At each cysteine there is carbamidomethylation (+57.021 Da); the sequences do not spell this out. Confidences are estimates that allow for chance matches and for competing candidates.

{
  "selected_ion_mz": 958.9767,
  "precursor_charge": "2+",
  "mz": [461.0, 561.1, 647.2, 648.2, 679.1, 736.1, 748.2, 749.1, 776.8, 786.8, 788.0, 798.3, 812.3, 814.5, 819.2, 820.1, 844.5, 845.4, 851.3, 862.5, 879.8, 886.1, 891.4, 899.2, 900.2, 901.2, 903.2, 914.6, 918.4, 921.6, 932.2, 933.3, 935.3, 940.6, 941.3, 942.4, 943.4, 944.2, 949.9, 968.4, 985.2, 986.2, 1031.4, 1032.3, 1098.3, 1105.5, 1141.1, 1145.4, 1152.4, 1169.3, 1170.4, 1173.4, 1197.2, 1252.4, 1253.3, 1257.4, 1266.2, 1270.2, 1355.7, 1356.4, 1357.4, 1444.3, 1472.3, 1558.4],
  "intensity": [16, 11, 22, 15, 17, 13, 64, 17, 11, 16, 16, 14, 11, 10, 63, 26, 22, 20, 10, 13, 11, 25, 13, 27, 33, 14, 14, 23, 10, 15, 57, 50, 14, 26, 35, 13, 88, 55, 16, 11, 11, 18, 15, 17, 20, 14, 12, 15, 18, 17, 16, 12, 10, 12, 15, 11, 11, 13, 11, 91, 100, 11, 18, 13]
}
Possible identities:
- ASISSDPNNVLATWQASR	99%
Mass error: +0.0 ppm
Cleavages seen: 10 of 17
Protein: Leucine-rich repeat-containing N-terminal plant-type domain-containing protein (KP509_11G004000, A0A8T2TRD9)
Residues: 85-102
Observed mass: 1915.939 Da
Order taken from the database: A1-S2, I3-S4, S5-D6, P7-N8, Q15-R18
Interpreted peaks: 461.0 y(4), 561.1 b(6), 647.2 y(5), 748.2 y(6), 749.1 y(6) M+1, 819.2 y(7), 820.1 y(7) M+1, 879.8 y(16)++, 886.1 b(9), 932.2 y(8), 949.9 parent-H2O++, 985.2 b(10), 1031.4 y(9), 1098.3 b(11), 1145.4 y(10), 1152.4 b(12)-NH3, 1169.3 b(12), 1252.4 b(13)-H2O, 1253.3 b(13)-NH3, 1356.4 y(12), 1558.4 y(14)

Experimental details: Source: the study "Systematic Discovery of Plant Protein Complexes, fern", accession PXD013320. This sample is of Ceratopteris richardii origin. Recorded for this sample: run type: fraction series; material: frond extract; extract: native extract, size exclusion chromatography. Digestion was done with trypsin. Recorded on Orbitrap Fusion. Fragment masses are of low resolution, good to about 0.5 m/z.